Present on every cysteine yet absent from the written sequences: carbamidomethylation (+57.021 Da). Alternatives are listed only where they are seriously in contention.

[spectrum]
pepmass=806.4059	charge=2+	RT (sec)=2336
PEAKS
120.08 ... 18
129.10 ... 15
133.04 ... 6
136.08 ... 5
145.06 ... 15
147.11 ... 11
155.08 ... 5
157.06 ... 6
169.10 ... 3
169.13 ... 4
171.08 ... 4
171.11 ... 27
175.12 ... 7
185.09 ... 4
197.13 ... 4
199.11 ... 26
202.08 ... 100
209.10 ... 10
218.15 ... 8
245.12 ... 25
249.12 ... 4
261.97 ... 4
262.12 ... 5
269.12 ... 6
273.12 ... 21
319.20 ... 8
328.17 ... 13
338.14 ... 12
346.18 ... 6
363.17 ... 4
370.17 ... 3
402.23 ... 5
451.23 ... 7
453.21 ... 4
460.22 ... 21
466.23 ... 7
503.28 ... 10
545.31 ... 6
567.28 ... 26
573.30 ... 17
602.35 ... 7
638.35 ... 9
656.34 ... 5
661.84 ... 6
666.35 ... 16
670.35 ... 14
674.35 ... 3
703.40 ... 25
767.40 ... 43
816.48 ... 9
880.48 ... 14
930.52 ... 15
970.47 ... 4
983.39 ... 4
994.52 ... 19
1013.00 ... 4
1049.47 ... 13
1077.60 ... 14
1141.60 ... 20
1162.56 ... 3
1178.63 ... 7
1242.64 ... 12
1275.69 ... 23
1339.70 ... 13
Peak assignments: y(1) +K = 147.11, y(2) +A = 218.15, y(3) +T = 319.20, y(4) +M(ox) = 466.23, y(5) +T = 567.28, y(6) +V = 666.35, y(7) +T = 767.40, y(8) +I = 880.48, y(9) +N = 994.52, y(10) +F = 1141.60, y(11) +T = 1242.64, y(12) +P = 1339.70, y(12)^2 = 670.35, b(2) +SG = 145.06, b(3) +G = 202.08, b(4) +A = 273.12, b(5) +P = 370.17, y(1)-H2O = 129.10, y(4)-CH4SO = 402.23, y(5)-CH4SO = 503.28, y(6)-CH4SO = 602.35, y(7)-CH4SO = 703.40, y(8)-CH4SO = 816.48, y(9)-CH4SO = 930.52, y(10)-CH4SO = 1077.60, y(11)-CH4SO = 1178.63, y(12)-CH4SO = 1275.69, y(12)-CH4SO^2 = 638.35, y(12)-NH3^2 = 661.84, b(6)-H2O = 453.21, a(4) = 245.12, int. AP = 169.10, int. PT-CO = 171.11, int. PT = 199.11, int. TF = 249.12, int. FN = 262.12, int. PTF-H2O = 328.17, int. PTF = 346.18, int. TFN = 363.17, int. PTFN = 460.22, int. PTFNI = 573.30, int. PTFNIT = 674.35, imm(F) = 120.08
Ranking:
1. SGGAPTFNITVTM(ox)TAK [confident]
Explained intensity: 84%
Backbone bonds with an ion: 14 of 15
Organism: Canis lupus
Observed mass: 1610.797 Da
Peptide ends: one end was not made by the enzyme
Order not shown by the fragments: S1-G2

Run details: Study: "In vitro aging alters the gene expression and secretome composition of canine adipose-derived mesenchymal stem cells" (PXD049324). The origin of the sample is Canis lupus familiaris. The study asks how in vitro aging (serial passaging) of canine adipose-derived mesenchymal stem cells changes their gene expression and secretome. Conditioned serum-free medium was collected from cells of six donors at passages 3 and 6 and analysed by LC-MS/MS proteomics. 48 h serum-free DMEM conditioned medium; TCA/deoxycholate precipitation, DTT/IAA, trypsin digestion; EASY-nLC 1200 C18 2 h gradient; Q Exactive Plus DDA top-12. Sample details: strain: adipose-derived mesenchymal stem cells; material: secretome (conditioned culture medium); health: healthy donor; medium: serum-free DMEM low glucose, 48 h; extract: TCA/deoxycholate protein precipitation, trypsin digest. The proteins underwent trypsin digestion. Acquired on Q Exactive Plus.